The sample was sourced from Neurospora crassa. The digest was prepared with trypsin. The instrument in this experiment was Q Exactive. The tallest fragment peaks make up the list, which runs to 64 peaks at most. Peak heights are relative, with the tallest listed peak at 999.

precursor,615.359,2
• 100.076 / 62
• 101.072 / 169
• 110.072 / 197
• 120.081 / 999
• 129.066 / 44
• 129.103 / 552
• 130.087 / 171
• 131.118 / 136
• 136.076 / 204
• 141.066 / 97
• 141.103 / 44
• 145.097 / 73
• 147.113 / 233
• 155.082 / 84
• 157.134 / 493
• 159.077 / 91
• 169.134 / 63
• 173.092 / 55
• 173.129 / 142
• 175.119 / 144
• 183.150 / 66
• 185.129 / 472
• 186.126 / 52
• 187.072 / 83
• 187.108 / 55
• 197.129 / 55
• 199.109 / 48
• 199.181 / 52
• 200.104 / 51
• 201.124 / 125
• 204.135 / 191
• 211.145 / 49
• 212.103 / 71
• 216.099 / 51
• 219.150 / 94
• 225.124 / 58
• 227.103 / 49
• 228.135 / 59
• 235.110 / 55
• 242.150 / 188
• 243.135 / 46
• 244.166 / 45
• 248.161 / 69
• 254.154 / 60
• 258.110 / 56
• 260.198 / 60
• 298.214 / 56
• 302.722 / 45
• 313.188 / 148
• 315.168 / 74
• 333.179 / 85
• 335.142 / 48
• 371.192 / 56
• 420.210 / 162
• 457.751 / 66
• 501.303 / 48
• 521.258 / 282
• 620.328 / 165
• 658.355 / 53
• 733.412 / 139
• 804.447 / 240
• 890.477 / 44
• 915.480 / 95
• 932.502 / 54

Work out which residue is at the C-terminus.
Lysine (K)

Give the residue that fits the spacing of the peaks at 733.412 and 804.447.
A difference of 71.035 is observed; it matches alanine (A), residue mass 71.037.

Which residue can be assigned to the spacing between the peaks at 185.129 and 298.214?
A gap of 113.085 fits leucine or isoleucine (L/I), residue mass 113.084.

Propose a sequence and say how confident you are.
ALLQALVTSEGK
Reliability: secure, 99%

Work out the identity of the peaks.
101.072 → Q immonium
129.103 → y1-H2O
130.087 → y1-NH3
147.113 → y1
157.134 → a2
185.129 → b2
186.126 → y2-H2O
187.108 → y2-NH3
204.135 → y2
298.214 → b3
313.188 → LQA internal
315.168 → y3-H2O
333.179 → y3
420.210 → y4
457.751 → y9-H2O(2+)
521.258 → y5
620.328 → y6
733.412 → y7
804.447 → y8
915.480 → y9-NH3
932.502 → y9

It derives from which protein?
dihydroorotase (NCU04323, V5IMU0), residues 278 to 289.